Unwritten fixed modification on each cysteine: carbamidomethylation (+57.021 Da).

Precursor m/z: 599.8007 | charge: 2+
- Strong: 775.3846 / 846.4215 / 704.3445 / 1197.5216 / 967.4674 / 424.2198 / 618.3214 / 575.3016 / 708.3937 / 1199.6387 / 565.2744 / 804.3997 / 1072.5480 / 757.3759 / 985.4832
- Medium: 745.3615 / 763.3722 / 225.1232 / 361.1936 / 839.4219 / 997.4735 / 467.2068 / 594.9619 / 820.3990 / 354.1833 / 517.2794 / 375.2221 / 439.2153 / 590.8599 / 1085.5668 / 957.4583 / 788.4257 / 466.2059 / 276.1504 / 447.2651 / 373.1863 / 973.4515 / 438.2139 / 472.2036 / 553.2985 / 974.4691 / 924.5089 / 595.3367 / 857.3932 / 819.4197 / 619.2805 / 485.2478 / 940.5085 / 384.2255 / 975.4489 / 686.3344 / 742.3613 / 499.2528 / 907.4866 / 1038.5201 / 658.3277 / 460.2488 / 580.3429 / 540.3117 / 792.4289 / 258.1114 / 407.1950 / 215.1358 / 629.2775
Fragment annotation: y2 +EK 276.15; y3 +V 375.22; y5 +EA 575.30; y6 +E 704.34; y7 +A 775.38; y8 +A 846.42; y9 +Q 974.47; b2 +(pyro)-QL 225.12; b4 +QA 424.22; y6-H2O 686.33; y7-H2O 757.38; y9-NH3 957.46; b4-NH3 407.20; int LQAA 384.23
Possible identities:
* (pyro)-QLQAAEEAVEK [0.99]
Modifications: cyclisation to pyroglutamate on the N-terminus
Calculated mass: 1197.5877 Da
Share of listed intensity explained: 36%
Bonds covered: 7 of 10
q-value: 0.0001
Protein: FYVE and coiled-coil domain-containing protein 1 (FYCO1, Q9BQS8)

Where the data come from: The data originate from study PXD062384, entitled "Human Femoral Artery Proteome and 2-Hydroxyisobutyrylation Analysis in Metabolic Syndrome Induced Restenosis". This sample is of Homo sapiens origin. Cleaved with trypsin. MS instrument: timsTOF Pro. These are deconvoluted peaks, so an ion of higher charge, the precursor included, can appear at its 1+ m/z.